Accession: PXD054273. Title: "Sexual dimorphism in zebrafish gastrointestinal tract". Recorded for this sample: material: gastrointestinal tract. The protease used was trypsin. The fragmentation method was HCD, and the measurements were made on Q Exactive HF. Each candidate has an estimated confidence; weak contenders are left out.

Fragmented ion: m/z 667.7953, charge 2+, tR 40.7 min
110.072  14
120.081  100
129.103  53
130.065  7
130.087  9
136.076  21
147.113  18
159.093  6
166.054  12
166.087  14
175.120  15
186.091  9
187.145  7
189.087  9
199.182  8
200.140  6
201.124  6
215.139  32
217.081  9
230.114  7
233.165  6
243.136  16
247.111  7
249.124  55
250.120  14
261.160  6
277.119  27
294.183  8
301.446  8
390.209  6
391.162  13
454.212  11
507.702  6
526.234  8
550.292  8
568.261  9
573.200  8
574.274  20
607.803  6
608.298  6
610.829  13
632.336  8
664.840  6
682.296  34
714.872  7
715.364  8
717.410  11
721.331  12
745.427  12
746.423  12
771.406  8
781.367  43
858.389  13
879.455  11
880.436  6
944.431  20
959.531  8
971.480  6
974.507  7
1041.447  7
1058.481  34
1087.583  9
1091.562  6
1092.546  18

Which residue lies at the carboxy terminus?
Residue: lysine (K).

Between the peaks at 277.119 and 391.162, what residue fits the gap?
The residue matching the gap of 114.043 is asparagine (N), residue mass 114.043.

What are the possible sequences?
FENYVNNC[Carbamidomethyl]FK (very high, 99%)

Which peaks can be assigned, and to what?
147.113 -> y1; 294.183 -> y2; 454.212 -> y3; 568.261 -> y4; 682.296 -> y5; 781.367 -> y6; 944.431 -> y7; 1058.481 -> y8; 277.119 -> b2; 391.162 -> b3; 129.103 -> y1-H2O; 130.087 -> y1-NH3; 1041.447 -> y8-NH3; 249.124 -> a2; 120.081 -> Imm-F; 136.076 -> Imm-Y